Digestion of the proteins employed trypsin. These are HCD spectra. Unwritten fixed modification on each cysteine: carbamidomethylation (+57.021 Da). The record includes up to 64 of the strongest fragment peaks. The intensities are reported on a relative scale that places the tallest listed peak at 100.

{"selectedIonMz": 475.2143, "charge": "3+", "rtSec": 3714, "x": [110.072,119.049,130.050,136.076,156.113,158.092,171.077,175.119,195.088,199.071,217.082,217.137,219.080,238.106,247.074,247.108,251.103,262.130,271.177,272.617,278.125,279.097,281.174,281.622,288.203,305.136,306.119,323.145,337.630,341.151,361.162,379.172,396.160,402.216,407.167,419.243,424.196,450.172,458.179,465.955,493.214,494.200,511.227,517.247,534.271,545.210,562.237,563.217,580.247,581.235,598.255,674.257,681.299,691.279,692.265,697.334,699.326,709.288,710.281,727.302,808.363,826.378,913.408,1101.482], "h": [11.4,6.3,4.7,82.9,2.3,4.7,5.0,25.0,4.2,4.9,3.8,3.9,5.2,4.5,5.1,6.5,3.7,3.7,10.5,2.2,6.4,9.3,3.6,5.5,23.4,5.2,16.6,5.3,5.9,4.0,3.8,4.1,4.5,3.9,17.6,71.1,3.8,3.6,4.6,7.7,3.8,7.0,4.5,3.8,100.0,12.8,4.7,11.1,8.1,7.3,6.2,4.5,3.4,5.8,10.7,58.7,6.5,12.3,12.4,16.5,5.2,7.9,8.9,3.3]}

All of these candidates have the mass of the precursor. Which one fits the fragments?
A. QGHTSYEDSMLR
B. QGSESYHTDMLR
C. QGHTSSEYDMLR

Option C. The matched b and y ions number 8 for A, 4 for B and 13 for C.

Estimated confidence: 99%
Annotated peaks: 175.12 (y1); 288.20 (y2); 419.24 (y3); 534.27 (y4); 697.33 (y5); 826.38 (y6); 913.41 (y7); 1101.48 (y9); 323.15 (b3); 424.20 (b4); 511.23 (b5); 598.26 (b6); 727.30 (b7); 271.18 (y2-NH3); 402.22 (y3-NH3); 517.25 (y4-NH3); 808.36 (y6-H2O); 305.14 (b3-H2O); 306.12 (b3-NH3); 407.17 (b4-NH3); 493.21 (b5-H2O); 494.20 (b5-NH3); 247.11 (b5-H2O++); 580.25 (b6-H2O); 581.24 (b6-NH3); 709.29 (b7-H2O); 710.28 (b7-NH3); 158.09 (a2); 195.09 (internal GH); 199.07 (internal SE-H2O); 217.08 (internal SE); 219.08 (internal DM-CO); 247.07 (internal DM); 251.10 (internal YD-CO); 279.10 (internal YD); 110.07 (immonium H); 136.08 (immonium Y)